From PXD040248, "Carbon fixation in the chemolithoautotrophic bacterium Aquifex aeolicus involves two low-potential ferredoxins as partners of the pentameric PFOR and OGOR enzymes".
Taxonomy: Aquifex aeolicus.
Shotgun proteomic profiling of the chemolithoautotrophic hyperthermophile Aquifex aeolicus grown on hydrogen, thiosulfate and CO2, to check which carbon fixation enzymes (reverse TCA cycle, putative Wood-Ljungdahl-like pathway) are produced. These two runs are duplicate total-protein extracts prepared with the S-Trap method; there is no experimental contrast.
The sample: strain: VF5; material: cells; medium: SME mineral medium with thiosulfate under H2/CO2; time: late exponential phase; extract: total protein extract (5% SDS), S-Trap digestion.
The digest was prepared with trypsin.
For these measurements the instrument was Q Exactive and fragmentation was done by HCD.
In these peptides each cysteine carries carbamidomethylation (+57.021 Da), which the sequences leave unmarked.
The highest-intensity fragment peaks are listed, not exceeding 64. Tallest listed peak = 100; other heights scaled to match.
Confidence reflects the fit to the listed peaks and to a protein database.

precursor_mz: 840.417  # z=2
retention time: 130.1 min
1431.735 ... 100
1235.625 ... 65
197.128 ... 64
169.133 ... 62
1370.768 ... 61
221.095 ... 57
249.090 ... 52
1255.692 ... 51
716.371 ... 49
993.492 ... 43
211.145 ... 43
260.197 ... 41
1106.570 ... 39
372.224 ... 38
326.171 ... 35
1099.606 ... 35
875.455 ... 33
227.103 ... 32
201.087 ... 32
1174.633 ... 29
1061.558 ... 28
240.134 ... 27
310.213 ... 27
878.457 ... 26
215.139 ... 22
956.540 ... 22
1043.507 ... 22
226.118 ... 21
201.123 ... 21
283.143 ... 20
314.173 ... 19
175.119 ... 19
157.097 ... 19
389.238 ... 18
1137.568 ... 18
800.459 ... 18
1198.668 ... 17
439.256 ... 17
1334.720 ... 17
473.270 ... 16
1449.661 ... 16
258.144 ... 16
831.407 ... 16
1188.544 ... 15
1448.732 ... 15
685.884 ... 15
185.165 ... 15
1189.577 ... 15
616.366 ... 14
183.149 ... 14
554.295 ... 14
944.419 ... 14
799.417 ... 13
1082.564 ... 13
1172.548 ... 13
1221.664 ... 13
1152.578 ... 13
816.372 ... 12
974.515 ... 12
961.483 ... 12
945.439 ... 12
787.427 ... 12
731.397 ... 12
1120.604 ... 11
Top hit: M(+15.99)TPVELDFDQVEKI
Reliability: confident
PTMs: oxidation on M1 | Matched intensity: 34% | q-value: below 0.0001 | From protein: Transcription termination/antitermination protein NusG (nusG, O67757) | Taxon: Aquifex aeolicus | Measured neutral mass: 1678.819 Da | Residues the ladder does not order: M1-T2, P3-V4, Q10-V11, K13-I14
Marked peaks: 1431.735 -> y12 | 1235.625 -> y10 | 221.095 -> a2 | 249.090 -> b2 | 716.371 -> y12(2+) | 993.492 -> y8 | 260.197 -> y2 | 1106.570 -> y9 | 326.171 -> int. PVE | 878.457 -> y7 | 389.238 -> y3 | 439.256 -> int. PVEL | 831.407 -> precursor-18(2+) | 616.366 -> y5 | 731.397 -> y6